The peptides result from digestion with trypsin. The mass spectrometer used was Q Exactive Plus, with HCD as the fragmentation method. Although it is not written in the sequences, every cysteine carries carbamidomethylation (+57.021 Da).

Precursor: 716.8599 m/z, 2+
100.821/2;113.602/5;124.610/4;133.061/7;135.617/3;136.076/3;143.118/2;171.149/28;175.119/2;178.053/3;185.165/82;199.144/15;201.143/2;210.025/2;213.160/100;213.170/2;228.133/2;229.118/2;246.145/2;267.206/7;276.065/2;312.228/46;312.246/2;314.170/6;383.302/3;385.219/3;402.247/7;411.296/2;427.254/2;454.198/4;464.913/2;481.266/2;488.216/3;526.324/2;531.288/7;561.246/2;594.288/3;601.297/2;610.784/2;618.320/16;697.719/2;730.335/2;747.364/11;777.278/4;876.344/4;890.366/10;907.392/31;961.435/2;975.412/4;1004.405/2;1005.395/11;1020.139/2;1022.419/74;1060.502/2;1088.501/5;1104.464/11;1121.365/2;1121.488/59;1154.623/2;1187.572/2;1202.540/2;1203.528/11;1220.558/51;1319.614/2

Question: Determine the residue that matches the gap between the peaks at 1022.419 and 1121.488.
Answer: The gap equals 99.069 and corresponds to valine (V), which has a residue mass of 99.068.

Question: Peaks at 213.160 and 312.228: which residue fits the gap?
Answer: The residue mass of valine (V) is 99.068, which matches the gap of 99.068.

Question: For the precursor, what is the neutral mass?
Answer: Taking the proton mass 1.00728 off the m/z and then multiplying by 2 gives 1431.705 Da.

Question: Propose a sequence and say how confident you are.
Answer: LVVVDCESERLN
Probability: 0.99

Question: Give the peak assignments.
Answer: 133.061 = y1; 246.145 = y2; 402.247 = y3; 531.288 = y4; 618.320 = y5; 747.364 = y6; 907.392 = y7; 454.198 = y7^2; 1022.419 = y8; 1121.488 = y9; 561.246 = y9^2; 1220.558 = y10; 610.784 = y10^2; 1319.614 = y11; 213.160 = b2; 312.228 = b3; 411.296 = b4; 526.324 = b5; 1187.572 = b10; 594.288 = b10^2; 228.133 = y2-18; 229.118 = y2-17; 385.219 = y3-17; 601.297 = y5-17; 730.335 = y6-17; 890.366 = y7-17; 1004.405 = y8-18; 1005.395 = y8-17; 1104.464 = y9-17; 1202.540 = y10-18; 1203.528 = y10-17; 185.165 = a2; 383.302 = a4; 171.149 = internal VV-28; 199.144 = internal VV; 276.065 = internal DC; 314.170 = internal VVD

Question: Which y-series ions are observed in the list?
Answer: y1, y2, y3, y4, y5, y6, y7, y8, y9, y10 and y11.

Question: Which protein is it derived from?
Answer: Glutamate receptor (GRIA1, A0A8D1UTC3), residues 199 to 210 (not unique: other genes encoding it, 3).

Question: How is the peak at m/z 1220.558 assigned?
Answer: It is y10 at m/z 1220.558: the last 10 residues (VVDCESERLN), charge 1+.

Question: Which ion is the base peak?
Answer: The peak at m/z 213.160 belongs to b2, i.e. the first 2 residues (LV), charge 1+.